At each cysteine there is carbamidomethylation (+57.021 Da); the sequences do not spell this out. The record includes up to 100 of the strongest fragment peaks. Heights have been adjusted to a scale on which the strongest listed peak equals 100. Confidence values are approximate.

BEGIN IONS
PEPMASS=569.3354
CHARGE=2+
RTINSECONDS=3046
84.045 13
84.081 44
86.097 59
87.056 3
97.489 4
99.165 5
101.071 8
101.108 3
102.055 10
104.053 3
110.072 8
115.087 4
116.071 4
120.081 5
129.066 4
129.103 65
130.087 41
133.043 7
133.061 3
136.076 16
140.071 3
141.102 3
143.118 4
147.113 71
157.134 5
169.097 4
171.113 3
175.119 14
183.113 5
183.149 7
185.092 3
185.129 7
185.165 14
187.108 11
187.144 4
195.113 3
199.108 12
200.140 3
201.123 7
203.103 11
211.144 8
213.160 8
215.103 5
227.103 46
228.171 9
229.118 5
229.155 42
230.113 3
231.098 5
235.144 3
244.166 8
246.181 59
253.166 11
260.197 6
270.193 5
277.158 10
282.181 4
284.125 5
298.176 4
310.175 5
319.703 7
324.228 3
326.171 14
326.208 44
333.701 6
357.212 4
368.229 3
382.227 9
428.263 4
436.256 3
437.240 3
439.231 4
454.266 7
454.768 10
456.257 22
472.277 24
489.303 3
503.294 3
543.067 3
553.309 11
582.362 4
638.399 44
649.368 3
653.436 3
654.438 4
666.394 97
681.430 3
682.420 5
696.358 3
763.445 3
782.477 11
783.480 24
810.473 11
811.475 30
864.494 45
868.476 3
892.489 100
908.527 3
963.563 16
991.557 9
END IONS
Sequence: none found
Measured neutral mass: 1136.656 Da

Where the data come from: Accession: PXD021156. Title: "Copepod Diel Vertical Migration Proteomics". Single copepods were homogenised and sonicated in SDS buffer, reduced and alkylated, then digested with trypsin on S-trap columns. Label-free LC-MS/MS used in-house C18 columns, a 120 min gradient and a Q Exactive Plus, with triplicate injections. Sample conditions: organism: Pleuromamma xiphias; material: whole body (single copepod); setting: open ocean, subtropical Atlantic, plankton tow. Cleavage enzyme: trypsin. Fragmentation method: HCD.